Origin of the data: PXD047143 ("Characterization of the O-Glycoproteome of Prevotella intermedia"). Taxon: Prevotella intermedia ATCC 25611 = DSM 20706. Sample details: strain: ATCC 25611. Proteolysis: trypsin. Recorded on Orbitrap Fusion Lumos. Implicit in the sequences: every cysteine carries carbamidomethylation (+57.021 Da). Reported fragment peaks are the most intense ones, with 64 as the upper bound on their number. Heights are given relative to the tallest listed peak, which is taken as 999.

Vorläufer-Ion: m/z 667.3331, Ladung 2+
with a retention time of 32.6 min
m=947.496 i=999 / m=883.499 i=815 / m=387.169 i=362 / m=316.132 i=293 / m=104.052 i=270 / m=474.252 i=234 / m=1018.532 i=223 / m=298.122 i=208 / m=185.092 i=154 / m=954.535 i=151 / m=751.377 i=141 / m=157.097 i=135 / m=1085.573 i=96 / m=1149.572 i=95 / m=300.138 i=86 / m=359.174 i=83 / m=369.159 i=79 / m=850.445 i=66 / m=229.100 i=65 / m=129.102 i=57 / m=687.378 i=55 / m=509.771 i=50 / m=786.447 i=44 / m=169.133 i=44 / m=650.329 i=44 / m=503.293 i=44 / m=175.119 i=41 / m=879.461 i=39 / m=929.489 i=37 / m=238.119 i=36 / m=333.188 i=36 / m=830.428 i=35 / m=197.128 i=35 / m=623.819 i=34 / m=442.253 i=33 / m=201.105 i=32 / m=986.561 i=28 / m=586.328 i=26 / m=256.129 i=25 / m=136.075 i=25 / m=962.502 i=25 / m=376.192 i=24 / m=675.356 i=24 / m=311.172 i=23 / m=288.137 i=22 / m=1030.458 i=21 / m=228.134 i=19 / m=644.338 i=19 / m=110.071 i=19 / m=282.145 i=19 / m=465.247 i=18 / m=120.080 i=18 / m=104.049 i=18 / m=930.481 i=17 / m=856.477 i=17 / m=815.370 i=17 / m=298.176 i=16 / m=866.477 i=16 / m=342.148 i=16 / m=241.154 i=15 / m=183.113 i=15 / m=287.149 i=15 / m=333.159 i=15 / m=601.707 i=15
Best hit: SPMAPVTM[Oxidation]GLASR
Chance of being right: 99%
Modified residues: oxidation on M8 | Chemical formula: C55H96N16O18S2 | Calculated monoisotopic mass: 1332.6530 Da | Intensity explained: 90% | Bond coverage: 10 of 12 | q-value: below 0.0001 | Observed mass: 1332.652 Da | Order not shown by the fragments: G9-L10, A11-S12
Peak labels:
m=947.496 i=999 <y9> / m=883.499 i=815 <y9-CH4SO> / m=387.169 i=362 <b4> / m=316.132 i=293 <b3> / m=104.052 i=270 <Imm-M> / m=474.252 i=234 <y9^2> / m=1018.532 i=223 <y10> / m=298.122 i=208 <b3-H2O> / m=185.092 i=154 <b2> / m=954.535 i=151 <y10-CH4SO> / m=751.377 i=141 <y7> / m=157.097 i=135 <a2> / m=1085.573 i=96 <y11-CH4SO> / m=1149.572 i=95 <y11> / m=300.138 i=86 <PMA internal> / m=359.174 i=83 <a4> / m=369.159 i=79 <b4-H2O> / m=850.445 i=66 <y8> / m=229.100 i=65 <PM internal> / m=129.102 i=57 <n/a> / m=687.378 i=55 <y7-CH4SO> / m=509.771 i=50 <y10^2> / m=786.447 i=44 <y8-CH4SO> / m=169.133 i=44 <PV-CO internal> / m=650.329 i=44 <y6> / m=503.293 i=44 <y5> / m=175.119 i=41 <y1> / m=879.461 i=39 <n/a> / m=929.489 i=37 <y9-H2O> / m=238.119 i=36 <n/a> / m=333.188 i=36 <y3> / m=830.428 i=35 <n/a> / m=197.128 i=35 <PV internal> / m=623.819 i=34 <y12^2> / m=442.253 i=33 <y9-CH4SO^2> / m=201.105 i=32 <PM-CO internal> / m=986.561 i=28 <n/a> / m=586.328 i=26 <y6-CH4SO> / m=256.129 i=25 <n/a> / m=136.075 i=25 <n/a> / m=962.502 i=25 <n/a> / m=376.192 i=24 <y7^2> / m=675.356 i=24 <n/a> / m=311.172 i=23 <n/a> / m=288.137 i=22 <a3> / m=1030.458 i=21 <n/a> / m=228.134 i=19 <n/a> / m=644.338 i=19 <n/a> / m=110.071 i=19 <n/a> / m=282.145 i=19 <n/a> / m=465.247 i=18 <y9-H2O^2> / m=120.080 i=18 <n/a> / m=104.049 i=18 <n/a> / m=930.481 i=17 <n/a> / m=856.477 i=17 <n/a> / m=815.370 i=17 <n/a> / m=298.176 i=16 <PVT internal> / m=866.477 i=16 <n/a> / m=342.148 i=16 <n/a> / m=241.154 i=15 <n/a> / m=183.113 i=15 <n/a> / m=287.149 i=15 <n/a> / m=333.159 i=15 <n/a> / m=601.707 i=15 <n/a>